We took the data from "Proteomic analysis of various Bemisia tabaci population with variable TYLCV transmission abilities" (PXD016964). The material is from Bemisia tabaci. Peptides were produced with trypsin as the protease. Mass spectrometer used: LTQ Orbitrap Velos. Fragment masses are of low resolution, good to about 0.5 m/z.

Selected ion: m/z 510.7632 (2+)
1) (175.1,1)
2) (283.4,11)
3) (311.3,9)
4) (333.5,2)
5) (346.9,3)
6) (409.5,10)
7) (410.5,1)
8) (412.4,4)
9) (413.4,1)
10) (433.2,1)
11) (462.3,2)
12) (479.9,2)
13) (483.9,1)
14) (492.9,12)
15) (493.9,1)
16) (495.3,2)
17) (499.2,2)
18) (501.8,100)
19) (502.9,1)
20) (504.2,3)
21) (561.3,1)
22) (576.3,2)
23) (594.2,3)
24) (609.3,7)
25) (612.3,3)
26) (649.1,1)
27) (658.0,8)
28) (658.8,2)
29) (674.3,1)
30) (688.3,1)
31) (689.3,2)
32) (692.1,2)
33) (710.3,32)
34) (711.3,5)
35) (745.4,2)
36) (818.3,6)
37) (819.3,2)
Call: FYTTVYAR
Probability: 0.95
Other contenders: none close
Elemental formula: C49H69N11O13
Calculated mass: 1019.5076 Da
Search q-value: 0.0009
Matched peaks: 409.5 -> y3; 609.3 -> y5; 710.3 -> y6; 311.3 -> b2; 412.4 -> b3; 612.3 -> b5; 346.9 -> y6-H2O++; 594.2 -> b5-H2O; 283.4 -> a2; 818.3 -> a7; 501.8 -> p-H2O++; 410.5 -> y3 13C; 413.4 -> b3 13C; 711.3 -> y6 13C